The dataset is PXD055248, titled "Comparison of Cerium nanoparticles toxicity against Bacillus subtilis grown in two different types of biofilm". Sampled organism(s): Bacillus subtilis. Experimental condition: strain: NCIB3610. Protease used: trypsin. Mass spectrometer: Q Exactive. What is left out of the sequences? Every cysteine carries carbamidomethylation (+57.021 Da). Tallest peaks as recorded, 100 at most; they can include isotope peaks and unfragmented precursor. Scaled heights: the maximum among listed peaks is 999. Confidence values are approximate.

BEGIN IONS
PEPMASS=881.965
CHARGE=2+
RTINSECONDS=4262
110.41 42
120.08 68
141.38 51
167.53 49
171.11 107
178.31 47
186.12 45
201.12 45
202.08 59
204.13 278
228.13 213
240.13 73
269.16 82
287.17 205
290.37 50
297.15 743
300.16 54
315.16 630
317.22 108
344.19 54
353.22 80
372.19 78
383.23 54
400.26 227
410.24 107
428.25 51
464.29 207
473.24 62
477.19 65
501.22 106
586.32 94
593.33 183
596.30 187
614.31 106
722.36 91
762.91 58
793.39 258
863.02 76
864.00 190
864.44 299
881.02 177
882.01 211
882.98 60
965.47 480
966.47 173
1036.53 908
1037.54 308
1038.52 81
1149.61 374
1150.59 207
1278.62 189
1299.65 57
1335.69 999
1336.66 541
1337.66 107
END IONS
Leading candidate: IGGSIGEIATAAEQ[+0.9840]FLGK - very high
Modifications: deamidation on Q14
Intensity explained: 74%
Cleavages seen: 14 of 17
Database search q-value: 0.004
Order not fixed by the main ion series: I1-G2, G6-E7, G17-K18
Fragment matches:
ion	m/z
imm F	120.08
b2	171.11
y2-H2O	186.12
internal SI	201.12
internal GGS	202.08
y2	204.13
b3	228.13
a4	287.17
b4-H2O	297.15
internal IGE	300.16
b4	315.16
y3	317.22
a5	400.26
b5-H2O	410.24
b5	428.25
y4	464.29
internal AEQ[+0.9840]F	477.19
a7	586.32
y5	593.33
b7-H2O	596.30
b7	614.31
y6	722.36
y7	793.39
y8	864.44
y9	965.47
y9+i	966.47
y10	1036.53
y10+i	1037.54
y11	1149.61
b14	1299.65
y13	1335.69